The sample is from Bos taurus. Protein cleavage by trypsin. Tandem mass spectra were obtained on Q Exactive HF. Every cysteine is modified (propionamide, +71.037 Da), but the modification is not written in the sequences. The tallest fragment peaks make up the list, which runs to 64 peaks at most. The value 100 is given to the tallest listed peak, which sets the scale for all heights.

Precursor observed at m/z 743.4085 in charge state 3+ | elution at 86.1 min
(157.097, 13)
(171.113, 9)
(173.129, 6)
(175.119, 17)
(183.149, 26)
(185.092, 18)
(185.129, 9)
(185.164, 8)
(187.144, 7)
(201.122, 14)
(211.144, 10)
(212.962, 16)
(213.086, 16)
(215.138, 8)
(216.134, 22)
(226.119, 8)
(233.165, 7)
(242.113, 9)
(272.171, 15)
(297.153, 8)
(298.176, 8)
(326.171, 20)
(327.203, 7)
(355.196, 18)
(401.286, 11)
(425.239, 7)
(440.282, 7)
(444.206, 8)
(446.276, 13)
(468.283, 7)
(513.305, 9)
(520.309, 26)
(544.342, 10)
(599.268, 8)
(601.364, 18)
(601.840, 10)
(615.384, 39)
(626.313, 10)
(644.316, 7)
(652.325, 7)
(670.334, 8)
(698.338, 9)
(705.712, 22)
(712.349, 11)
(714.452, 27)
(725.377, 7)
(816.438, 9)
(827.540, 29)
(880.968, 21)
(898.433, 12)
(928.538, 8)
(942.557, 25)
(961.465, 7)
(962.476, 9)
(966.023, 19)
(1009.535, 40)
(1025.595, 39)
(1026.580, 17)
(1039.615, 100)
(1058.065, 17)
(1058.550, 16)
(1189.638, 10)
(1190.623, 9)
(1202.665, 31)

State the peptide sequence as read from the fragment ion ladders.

Neutral precursor mass: 2227.204 Da, from m/z 743.4085 at charge 3+.

The y ions, taken from the C-terminus, build up from water plus a proton (19.018):
y1 175.119: +156.101 = R
y3 401.286: +226.167 = maybe L/I + L/I
y4 544.342: +143.056 = E(+14.02)
y5 615.384: +71.042 = A
y6 714.452: +99.068 = V
y7 827.540: +113.088 = L/I
y8 942.557: +115.017 = D
y9 1039.615: +97.058 = P
y10 1202.665: +163.050 = Y
The gap from the last y ion to the whole peptide (MH+) is 1025.55, which corresponds to an unassigned stretch

The b series is read from the N-terminus and starts from a proton (1.007):
b2 211.144: +210.137 = a mass that would fit L/I + P
b3 298.176: +87.032 = S
b4 355.196: +57.020 = G
b5 468.283: +113.087 = L/I
b7 712.349: +244.066 = a mass that would fit D + E

Given the precursor mass, the b ion at 712.349 and the y ion at 1202.665 break bonds that are 314.20 apart: an unassigned stretch

Partial sequence: {210.137}SGL{244.066}{314.20}YPDLVAE(me){226.167}R. L is written for L/I.

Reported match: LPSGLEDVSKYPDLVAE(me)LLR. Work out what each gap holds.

- LP: calculated 210.137, observed 210.137
- ED: calculated 244.070, observed 244.066
- VSK: calculated 314.195, observed 314.20
- LL: calculated 226.168, observed 226.167
Calculated mass 2227.210 Da; observed 2227.204 Da.

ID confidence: highly likely
What each peak is:
y1 +R	175.12
y3 +LL	401.29
y4 +E(me)	544.34
y5 +A	615.38
y6 +V	714.45
y7 +L	827.54
y8 +D	942.56
y9 +P	1039.62
y9++	520.31
y10 +Y	1202.67
y10++	601.84
y14++	816.44
y15++ +E	880.97
y17++ +GL	966.02
y18++ +S	1009.54
y19++ +P	1058.07
y19+++	705.71
b2 +LP	211.14
b3 +S	298.18
b4 +G	355.20
b5 +L	468.28
b7 +ED	712.35
a2	183.15
a4	327.20
a5	440.28
PS-CO internal	157.10
GL internal	171.11
PS internal	185.09
PD internal	213.09
SK internal	216.13
PSG internal	242.11
PDL internal	326.17
PDLV internal	425.24
PSGLED internal	599.27